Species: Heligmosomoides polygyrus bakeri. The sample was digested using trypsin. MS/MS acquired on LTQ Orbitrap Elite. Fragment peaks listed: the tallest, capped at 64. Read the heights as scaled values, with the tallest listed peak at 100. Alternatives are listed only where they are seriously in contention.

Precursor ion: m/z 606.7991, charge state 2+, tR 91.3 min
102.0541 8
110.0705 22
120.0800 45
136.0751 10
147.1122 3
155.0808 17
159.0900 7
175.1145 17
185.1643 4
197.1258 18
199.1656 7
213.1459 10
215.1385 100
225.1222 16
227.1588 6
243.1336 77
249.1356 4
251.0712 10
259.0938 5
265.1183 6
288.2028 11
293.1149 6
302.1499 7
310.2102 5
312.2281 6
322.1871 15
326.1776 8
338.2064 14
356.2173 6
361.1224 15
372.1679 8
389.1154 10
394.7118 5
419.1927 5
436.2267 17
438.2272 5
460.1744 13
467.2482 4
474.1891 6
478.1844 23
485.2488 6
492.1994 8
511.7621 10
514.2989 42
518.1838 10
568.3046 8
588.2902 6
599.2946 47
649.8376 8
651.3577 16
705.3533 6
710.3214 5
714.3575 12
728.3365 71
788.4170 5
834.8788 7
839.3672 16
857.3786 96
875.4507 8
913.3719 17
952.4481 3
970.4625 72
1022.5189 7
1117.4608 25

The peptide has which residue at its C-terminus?
The residue is arginine (R).

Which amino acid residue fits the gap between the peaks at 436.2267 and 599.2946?
The separation is 163.0679, consistent with tyrosine (Y) at residue mass 163.0633.

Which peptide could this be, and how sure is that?
ELLEEYNFR - 99%

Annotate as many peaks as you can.
322.1871,y2
436.2267,y3
599.2946,y4
728.3365,y5
857.3786,y6
970.4625,y7
243.1336,b2
356.2173,b3
710.3214,y5-H2O
839.3672,y6-H2O
952.4481,y7-H2O
225.1222,b2-H2O
338.2064,b3-H2O
467.2482,b4-H2O
102.0541,a1
215.1385,a2
259.0938,int(EE)
265.1183,int(EY-CO)
293.1149,int(EY)
120.0800,imm. F
136.0751,imm. Y